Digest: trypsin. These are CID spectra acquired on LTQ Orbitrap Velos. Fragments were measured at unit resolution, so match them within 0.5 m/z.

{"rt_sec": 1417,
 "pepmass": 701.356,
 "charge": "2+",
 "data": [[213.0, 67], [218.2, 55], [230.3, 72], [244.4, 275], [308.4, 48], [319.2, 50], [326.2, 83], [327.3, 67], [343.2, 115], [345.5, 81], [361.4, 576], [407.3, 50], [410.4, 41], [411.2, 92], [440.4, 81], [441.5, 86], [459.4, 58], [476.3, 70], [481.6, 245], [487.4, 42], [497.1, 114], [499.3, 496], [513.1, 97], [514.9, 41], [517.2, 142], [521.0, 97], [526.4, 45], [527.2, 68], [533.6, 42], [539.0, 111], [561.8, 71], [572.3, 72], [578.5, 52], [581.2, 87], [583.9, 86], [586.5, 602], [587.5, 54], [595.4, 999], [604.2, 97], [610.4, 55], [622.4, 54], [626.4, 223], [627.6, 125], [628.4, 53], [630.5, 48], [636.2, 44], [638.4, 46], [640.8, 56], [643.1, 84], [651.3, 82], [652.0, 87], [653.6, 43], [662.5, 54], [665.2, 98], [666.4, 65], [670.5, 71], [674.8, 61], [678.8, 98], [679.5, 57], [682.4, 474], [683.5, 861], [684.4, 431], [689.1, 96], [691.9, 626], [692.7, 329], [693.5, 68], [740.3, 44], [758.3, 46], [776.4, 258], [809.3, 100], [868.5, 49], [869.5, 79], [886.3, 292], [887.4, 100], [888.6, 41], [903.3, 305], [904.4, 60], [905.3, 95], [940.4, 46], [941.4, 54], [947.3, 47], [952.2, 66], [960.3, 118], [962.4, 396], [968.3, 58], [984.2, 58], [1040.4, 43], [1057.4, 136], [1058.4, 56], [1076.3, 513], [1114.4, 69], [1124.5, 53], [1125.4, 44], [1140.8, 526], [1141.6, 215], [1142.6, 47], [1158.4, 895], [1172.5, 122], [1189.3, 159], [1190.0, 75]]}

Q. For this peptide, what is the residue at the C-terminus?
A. Lysine, i.e. K.

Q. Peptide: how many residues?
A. 13 residues long.

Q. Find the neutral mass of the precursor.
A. Evaluating 2 × (m/z − 1.00728) gives 1400.697 Da.

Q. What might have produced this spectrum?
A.
- VIINGENM(diox)PGTPK [good, 90%]

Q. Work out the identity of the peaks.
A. 213.0 b2 | 244.4 y2 | 326.2 b3 | 440.4 b4 | 481.6 y9++ | 497.1 b5 | 499.3 y5 | 539.0 y10++ | 595.4 y11++ | 626.4 b6 | 652.0 y12++ | 691.9 precursor-H2O++ | 740.3 b7 | 758.3 y7-H2O | 776.4 y7 | 886.3 b8-NH3 | 887.4 b8-NH3 M+1 | 903.3 b8 | 904.4 b8 M+1 | 905.3 y8 | 962.4 y9 | 1040.4 b10-NH3 | 1057.4 b10 | 1076.3 y10 | 1141.6 b11-NH3 | 1142.6 b11-NH3 M+1 | 1158.4 b11 | 1172.5 y11-NH3 | 1189.3 y11

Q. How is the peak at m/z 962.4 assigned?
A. The peak at m/z 962.4 is y9: the last 9 residues (GENMPGTPK), charge 1+.

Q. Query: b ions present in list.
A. b2, b3, b4, b5, b6, b7, b8, b10 and b11.